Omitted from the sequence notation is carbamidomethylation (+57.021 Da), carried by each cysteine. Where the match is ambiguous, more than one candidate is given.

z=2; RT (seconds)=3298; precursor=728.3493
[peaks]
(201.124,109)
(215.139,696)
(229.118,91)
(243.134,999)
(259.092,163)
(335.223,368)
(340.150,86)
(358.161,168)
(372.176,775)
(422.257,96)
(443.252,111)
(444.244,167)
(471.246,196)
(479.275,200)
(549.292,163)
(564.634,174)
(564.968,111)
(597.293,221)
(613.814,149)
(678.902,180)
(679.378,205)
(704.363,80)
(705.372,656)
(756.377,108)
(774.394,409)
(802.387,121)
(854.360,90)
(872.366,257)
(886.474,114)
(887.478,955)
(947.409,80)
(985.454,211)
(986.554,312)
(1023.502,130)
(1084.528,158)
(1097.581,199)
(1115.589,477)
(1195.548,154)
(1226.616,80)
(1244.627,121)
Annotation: y3+ 335.223, y4+ 422.257, y5+ 479.275, y7+ 705.372, y8+ 872.366, y9+ 985.454, y10+ 1084.528, b2+ 243.134, b3+ 372.176, b4+ 471.246, y8-H3PO4+ 774.394, y8-H2O+ 854.360, y9-H3PO4+ 887.478, y9-H3PO4++ 444.244, y10-H3PO4+ 986.554, y11-H3PO4+ 1115.589, y11-H2O+ 1195.548, y12-H3PO4+ 1244.627, b10-H3PO4+ 1023.502, a2+ 215.139, a4+ 443.252, internal EV-CO 201.124, internal EV 229.118, internal EE 259.092, internal EEV-H2O 340.150, internal EEV 358.161
Peptide: IEEVLS[Phospho]PEGSPSK[Label:2H(4)], secure, 99%
Mass error: -0.2 ppm
Cleavages seen: 8 of 12
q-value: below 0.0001
Protein: Gamma-adducin (ADD3, Q9UEY8)
Position in protein: 668-680
Measured neutral mass: 1454.684 Da

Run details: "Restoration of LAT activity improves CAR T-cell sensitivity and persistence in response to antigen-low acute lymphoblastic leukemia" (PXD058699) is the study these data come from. Sample from Homo sapiens. Experimental condition: strain: Jurkat (CD22BBz CAR clone) co-incubated with NALM6; material: cells; time: 15 min co-incubation; extract: phosphopeptides (TiO2 and Fe-NTA enrichment); fraction: high pH fraction 5. Protein cleavage by trypsin. Which instrument and fragmentation? Q Exactive HF-X and HCD.